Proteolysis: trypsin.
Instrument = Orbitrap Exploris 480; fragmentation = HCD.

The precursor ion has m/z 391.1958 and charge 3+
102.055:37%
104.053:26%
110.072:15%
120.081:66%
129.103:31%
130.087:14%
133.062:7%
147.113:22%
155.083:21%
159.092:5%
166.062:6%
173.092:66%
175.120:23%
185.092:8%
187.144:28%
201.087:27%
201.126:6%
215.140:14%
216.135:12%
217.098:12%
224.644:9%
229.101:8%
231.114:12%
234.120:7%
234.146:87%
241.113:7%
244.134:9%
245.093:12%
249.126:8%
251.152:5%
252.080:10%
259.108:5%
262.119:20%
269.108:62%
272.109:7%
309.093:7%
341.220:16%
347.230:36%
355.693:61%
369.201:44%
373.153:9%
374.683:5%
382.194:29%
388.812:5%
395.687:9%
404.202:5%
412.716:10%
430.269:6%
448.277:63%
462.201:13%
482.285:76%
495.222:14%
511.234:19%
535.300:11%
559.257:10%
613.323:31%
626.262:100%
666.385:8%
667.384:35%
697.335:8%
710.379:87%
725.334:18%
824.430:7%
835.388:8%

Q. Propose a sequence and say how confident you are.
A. AEFNPMLGHR - 0.99

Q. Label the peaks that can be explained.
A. y6 = 710.379, y4 = 482.285, immonium F = 120.081, a2 = 173.092, y6++ = 355.693, y3 = 369.201, immonium E = 102.055, y5 = 613.323, b2 = 201.087, immonium M = 104.053, y1 = 175.120, immonium H = 110.072, b4 = 462.201, b5 = 559.257, y7++ = 412.716, y7 = 824.430, y7-NH3++ = 404.202

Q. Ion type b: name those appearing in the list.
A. b2, b4 and b5.

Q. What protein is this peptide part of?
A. Pyruvate, phosphate dikinase (SAMN02745219_00017, A0A1M6A5N3, Desulfofundulus thermosubterraneus), residues 662 to 671.

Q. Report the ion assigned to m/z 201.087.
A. The signal at m/z 201.087 is annotated b2: the first 2 residues (AE), charge 1+.

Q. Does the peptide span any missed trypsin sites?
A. No.